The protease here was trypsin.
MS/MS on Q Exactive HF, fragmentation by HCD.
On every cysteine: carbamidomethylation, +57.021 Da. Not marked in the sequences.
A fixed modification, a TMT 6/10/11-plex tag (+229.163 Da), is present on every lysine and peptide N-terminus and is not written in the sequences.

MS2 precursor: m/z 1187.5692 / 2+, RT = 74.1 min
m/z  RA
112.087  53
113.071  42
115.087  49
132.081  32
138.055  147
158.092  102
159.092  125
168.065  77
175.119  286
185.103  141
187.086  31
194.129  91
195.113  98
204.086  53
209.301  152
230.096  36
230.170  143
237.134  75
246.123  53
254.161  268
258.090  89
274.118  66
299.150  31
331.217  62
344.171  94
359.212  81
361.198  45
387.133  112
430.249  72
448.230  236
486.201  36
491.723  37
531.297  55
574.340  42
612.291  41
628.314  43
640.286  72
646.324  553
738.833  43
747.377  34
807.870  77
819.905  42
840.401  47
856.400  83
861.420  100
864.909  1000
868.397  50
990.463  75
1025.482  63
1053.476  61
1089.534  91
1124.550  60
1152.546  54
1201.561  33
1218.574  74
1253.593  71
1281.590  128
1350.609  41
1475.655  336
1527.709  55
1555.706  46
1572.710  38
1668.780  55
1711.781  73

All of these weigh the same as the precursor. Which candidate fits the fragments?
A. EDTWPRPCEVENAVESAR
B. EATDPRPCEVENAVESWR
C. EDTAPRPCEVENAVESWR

B. For the b and y ions, the match counts are 2 for A, 14 for B and 12 for C.

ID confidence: 99%
Peak annotations:
112.087 → imm. R-NH3
158.092 → y1-NH3
159.092 → imm. W
175.119 → y1
230.096 → int(PC-CO)
230.170 → tag ion
246.123 → int(SW-CO)
254.161 → int(PR)
258.090 → int(PC)
274.118 → int(SW)
331.217 → a1
344.171 → y2-NH3
359.212 → b1
361.198 → y2
387.133 → int(PCE)
430.249 → b2
448.230 → y3
486.201 → int(PCEV)
531.297 → b3
628.314 → b4-H2O
640.286 → int(PRPCE)
646.324 → b4
747.377 → y6
807.870 → y13-NH3(2+)
856.400 → y14-NH3(2+)
861.420 → y7
864.909 → y14(2+)
990.463 → y8
1089.534 → y9
1218.574 → y10
1475.655 → y12
1711.781 → y14-NH3